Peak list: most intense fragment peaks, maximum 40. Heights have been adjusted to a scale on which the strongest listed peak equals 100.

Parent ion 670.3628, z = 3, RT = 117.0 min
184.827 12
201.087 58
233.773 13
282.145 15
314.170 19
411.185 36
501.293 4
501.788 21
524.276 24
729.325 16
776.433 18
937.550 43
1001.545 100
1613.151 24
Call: [-17.0265]-QVAELIGNSLPQM[+15.9949]VILER
Chance of being right: 0.90
Molecular formula: C88H149N23O28S; Calculated monoisotopic mass: 2008.0663 Da; Error: +0.1 ppm; Bond coverage: 5 of 17; Precursor neutral mass: 2008.067 Da; Order not fixed by the main ion series: Q1-A3, I6-L10, P11-Q12, M13-R18
Fragment ions:
201.087	AE internal
282.145	b3+
314.170	AEL internal
411.185	b4+
524.276	b5+
776.433	y6+
937.550	y8-CH4SO+
1001.545	y8+

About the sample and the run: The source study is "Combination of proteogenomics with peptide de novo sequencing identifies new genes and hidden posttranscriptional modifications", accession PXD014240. Taxonomy: Sordaria macrospora. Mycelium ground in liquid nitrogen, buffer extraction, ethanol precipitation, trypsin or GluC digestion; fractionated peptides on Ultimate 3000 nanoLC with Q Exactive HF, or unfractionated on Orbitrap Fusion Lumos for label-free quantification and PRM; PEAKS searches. Conditions of this sample: strain: R19027 (wild type); genotype: wild type; genome: PRJNA391581; material: mycelium; time: 7 days; medium: BMM liquid medium; method: trypsin digestion, pH 8. Protein cleavage by trypsin.